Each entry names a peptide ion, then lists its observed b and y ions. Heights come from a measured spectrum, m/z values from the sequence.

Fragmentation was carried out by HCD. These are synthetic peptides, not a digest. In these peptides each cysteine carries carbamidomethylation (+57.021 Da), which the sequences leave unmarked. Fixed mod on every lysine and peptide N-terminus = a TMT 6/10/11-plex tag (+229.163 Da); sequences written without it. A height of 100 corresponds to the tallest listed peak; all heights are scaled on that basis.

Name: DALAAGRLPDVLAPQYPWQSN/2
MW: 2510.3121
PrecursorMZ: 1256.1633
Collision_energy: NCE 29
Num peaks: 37
133.061 3 y1
220.093 1 y2
345.197 28 b1
348.151 15 y3
416.234 12 b2
529.318 18 b3
534.231 4 y4
600.355 18 b4
605.343 7 b10 2+
631.283 100 y5
654.877 2 b11 2+
671.393 13 b5
711.419 4 b12 2+
728.414 3 b6
746.938 13 b13 2+
794.347 24 y6
795.464 2 b14 2+
859.494 21 b15 2+
884.515 6 b7
922.405 1 y7
941.025 37 b16 2+
989.552 5 b17 2+
997.599 9 b8
1019.458 41 y8
1082.591 12 b18 2+
1090.495 9 y9
1146.621 22 b19 2+
1190.137 13 b20 2+
1203.579 1 y10
1209.679 16 b10
1302.648 1 y11
1308.747 5 b11
1421.831 10 b12
1492.869 35 b13
1514.727 2 y13
1717.980 4 b15
1881.043 6 b16

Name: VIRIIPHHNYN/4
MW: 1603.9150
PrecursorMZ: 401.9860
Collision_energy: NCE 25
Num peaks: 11
133.061 16 y1
296.124 1 y2
299.716 1 b3 2+
399.259 14 b8 3+
412.800 3 b5 2+
437.273 100 b9 3+
461.326 2 b6 2+
491.628 19 b10 3+
529.855 33 b7 2+
598.385 5 b8 2+
655.406 3 b9 2+

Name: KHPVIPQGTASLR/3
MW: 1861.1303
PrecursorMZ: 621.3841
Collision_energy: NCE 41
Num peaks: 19
175.119 22 y1
288.203 3 y2
294.218 8 b1 2+
362.747 36 b2 2+
411.274 20 b3 2+
415.230 4 y8 2+
460.808 49 b4 2+
517.350 16 b5 2+
587.428 24 b1
604.341 15 y6
724.487 18 b2
732.400 9 y7
829.453 100 y8
920.608 8 b4
942.537 22 y9
1033.692 4 b5
1041.605 5 y10
1138.658 33 y11
1275.717 7 y12

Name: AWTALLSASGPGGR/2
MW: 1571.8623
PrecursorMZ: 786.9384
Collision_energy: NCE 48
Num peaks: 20
175.119 31 y1
232.140 4 y2
289.162 2 y3
301.207 100 b1
386.215 18 y4
443.236 16 y5
487.287 33 b2
530.268 10 y6
588.334 40 b3
601.305 8 y7
659.371 54 b4
688.337 10 y8
772.456 30 b5
801.421 8 y9
885.540 5 b6
914.505 3 y10
972.572 3 b7
985.543 6 y11
1086.590 6 y12
1272.670 2 y13

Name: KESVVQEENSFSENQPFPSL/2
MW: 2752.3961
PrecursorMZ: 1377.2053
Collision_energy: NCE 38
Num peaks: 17
132.102 2 y1
219.134 19 y2
316.187 100 y3
463.255 8 y4
560.308 6 y5
587.428 22 b1
716.471 18 b2
794.933 14 b10 2+
803.503 15 b3
868.467 5 b11 2+
902.571 27 b4
911.983 4 b12 2+
1001.640 26 b5
1033.526 4 b14 2+
1129.698 13 b6
1258.741 6 b7
1387.783 6 b8

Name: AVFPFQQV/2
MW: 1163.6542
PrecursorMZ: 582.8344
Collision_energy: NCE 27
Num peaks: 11
118.086 2 y1
246.145 24 y2
301.207 3 b1
374.203 6 y3
400.276 12 b2
547.344 100 b3
618.325 7 y5
644.397 3 b4
791.465 55 b5
919.524 53 b6
1047.583 3 b7

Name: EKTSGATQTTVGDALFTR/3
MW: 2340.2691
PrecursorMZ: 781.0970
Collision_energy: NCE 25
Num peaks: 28
175.119 10 y1
409.263 3 b3 2+
423.235 7 y3
452.779 3 b4 2+
481.290 7 b5 2+
516.808 14 b6 2+
536.319 3 y4
567.332 28 b7 2+
607.356 59 y5
631.361 55 b8 2+
681.885 52 b9 2+
722.383 7 y6
732.409 52 b10 2+
779.405 48 y7
810.454 10 b12 2+
867.967 100 b13 2+
878.473 24 y8
903.486 14 b14 2+
960.028 14 b15 2+
979.521 24 y9
992.039 7 y17 2+
1032.609 7 b6
1033.562 10 b16 2+
1080.568 31 y10
1084.086 7 b17 2+
1133.657 3 b7
1208.627 10 y11
1309.675 3 y12